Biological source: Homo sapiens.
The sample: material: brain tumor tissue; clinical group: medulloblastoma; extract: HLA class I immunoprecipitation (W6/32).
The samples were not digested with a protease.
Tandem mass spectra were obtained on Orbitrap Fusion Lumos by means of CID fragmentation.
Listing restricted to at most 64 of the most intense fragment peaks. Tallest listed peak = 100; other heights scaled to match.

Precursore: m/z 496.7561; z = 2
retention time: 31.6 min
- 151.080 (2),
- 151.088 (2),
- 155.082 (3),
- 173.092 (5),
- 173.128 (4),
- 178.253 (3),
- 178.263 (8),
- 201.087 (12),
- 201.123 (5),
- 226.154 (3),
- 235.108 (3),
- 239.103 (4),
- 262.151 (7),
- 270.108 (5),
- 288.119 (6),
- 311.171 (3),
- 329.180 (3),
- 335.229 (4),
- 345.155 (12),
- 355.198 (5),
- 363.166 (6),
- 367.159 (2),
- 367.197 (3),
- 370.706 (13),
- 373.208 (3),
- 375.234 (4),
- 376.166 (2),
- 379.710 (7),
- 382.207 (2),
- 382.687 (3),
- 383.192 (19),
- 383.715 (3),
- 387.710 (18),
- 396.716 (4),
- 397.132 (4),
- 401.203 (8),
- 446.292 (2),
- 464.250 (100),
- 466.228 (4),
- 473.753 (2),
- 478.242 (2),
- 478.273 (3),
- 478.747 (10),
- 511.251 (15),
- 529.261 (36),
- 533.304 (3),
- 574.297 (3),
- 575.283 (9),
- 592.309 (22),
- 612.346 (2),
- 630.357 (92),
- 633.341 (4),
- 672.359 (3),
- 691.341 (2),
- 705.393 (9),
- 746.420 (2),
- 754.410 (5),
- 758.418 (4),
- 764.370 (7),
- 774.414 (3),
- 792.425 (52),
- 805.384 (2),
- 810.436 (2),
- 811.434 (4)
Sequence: AESLQPKGY
Estimated confidence: 0.99
PTMs: none | Formula: C44H69N11O15 | Error: +0.2 ppm | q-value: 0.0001 | Protein: Helicase SRCAP (SRCAP, Q6ZRS2) | Taxon: Homo sapiens | Neutral mass: 991.498 Da | Order taken from the database: A1-E2
Peaks accounted for:
173.092,a2
173.128,int SL-CO
201.087,b2
201.123,int SL
226.154,int PK
239.103,y2
270.108,b3-H2O
288.119,b3
311.171,int SLQ-H2O
329.180,int SLQ
367.197,y3
373.208,a4
383.192,b4-H2O
387.710,y7-H2O++
396.716,y7++
401.203,b4
464.250,y4
511.251,b5-H2O
529.261,b5
575.283,y5-NH3
592.309,y5
705.393,y6
754.410,b7
774.414,y7-H2O
792.425,y7
811.434,b8